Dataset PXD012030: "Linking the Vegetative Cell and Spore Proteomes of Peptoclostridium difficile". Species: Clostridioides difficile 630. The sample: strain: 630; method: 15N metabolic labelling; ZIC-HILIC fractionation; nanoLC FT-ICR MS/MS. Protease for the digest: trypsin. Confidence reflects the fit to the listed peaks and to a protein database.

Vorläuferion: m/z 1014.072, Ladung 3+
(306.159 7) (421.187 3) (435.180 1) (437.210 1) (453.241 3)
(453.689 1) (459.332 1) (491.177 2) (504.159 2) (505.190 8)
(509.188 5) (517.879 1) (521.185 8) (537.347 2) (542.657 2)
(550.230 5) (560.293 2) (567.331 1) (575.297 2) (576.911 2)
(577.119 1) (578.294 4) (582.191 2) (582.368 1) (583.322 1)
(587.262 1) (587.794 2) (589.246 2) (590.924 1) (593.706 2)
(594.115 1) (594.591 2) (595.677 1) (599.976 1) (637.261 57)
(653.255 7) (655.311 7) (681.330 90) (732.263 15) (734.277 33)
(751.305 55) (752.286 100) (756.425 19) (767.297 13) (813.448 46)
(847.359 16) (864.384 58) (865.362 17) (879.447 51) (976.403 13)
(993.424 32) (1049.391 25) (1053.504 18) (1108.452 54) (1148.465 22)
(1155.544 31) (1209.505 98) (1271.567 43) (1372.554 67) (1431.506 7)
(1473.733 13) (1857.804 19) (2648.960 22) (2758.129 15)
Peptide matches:
  MM[Oxidation]NQPMSTMNEEEVYTDEINSEDMR - 65%
  M[Oxidation]MNQPMSTMNEEEVYTDEINSEDMR - 15%
  MMNQPMSTM[Oxidation]NEEEVYTDEINSEDMR - 10%
  MMNQPM[Oxidation]STMNEEEVYTDEINSEDMR - 10%
Positional isomers that this scan does not fully resolve.
Assigned peaks under the best match:
| m/z | ion |
|---|---|
| 306.159 | y2 |
| 421.187 | y3 |
| 504.159 | b4-NH3 |
| 509.188 | YTDE internal |
| 521.185 | b4 |
| 550.230 | y4 |
| 637.261 | y5 |
| 732.263 | b6-NH3 |
| 734.277 | y6-NH3 |
| 751.305 | y6 |
| 847.359 | y7-NH3 |
| 864.384 | y7 |
| 865.362 | y14^2 |
| 976.403 | y8-NH3 |
| 993.424 | y8 |
| 1108.452 | y9 |
| 1209.505 | y10 |
| 1372.554 | y11 |